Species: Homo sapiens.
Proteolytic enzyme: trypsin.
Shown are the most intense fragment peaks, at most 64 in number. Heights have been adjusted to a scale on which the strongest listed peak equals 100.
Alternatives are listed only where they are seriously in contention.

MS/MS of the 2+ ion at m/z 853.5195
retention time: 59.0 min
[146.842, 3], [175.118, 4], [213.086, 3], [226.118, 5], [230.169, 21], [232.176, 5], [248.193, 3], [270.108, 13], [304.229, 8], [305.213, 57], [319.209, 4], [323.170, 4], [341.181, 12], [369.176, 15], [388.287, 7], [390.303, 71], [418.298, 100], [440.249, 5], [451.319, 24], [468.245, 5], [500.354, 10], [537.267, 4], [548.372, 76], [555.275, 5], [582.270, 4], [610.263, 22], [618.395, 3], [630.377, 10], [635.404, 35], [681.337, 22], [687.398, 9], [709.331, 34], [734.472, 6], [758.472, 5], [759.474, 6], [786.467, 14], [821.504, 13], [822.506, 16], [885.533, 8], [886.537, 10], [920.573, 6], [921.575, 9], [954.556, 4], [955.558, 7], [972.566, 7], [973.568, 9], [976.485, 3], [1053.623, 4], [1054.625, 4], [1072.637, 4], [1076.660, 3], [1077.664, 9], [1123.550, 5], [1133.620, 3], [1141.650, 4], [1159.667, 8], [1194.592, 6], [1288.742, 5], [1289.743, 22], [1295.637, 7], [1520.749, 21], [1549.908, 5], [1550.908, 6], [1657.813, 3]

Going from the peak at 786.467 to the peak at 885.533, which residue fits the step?
The peaks are 99.066 apart, matching valine (V) with residue mass 99.068.

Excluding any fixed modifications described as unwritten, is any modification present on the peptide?
Yes, a TMTpro tag on the N-terminus and a TMTpro tag on K11.

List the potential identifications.
1. [TMTpro]-IPDGVVSVSPK[TMTpro] [near certain, 99%]

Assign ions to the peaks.
213.086 is int(PD), 270.108 is int(PDG), 305.213 is intact tag, 369.176 is int(PDGV), 390.303 is a1, 418.298 is b1, 451.319 is y1, 468.245 is int(PDGVV), 548.372 is y2, 555.275 is int(PDGVVS), 630.377 is b3, 635.404 is y3, 687.398 is b4, 734.472 is y4, 758.472 is a5, 786.467 is b5, 821.504 is y5, 885.533 is b6, 920.573 is y6, 954.556 is b7-18, 972.566 is b7, 1053.623 is b8-18, 1054.625 is b8-18 isotope, 1076.660 is y8, 1288.742 is y10

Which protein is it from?
Calsyntenin-1 (CLSTN1, O94985), residues 373 to 383.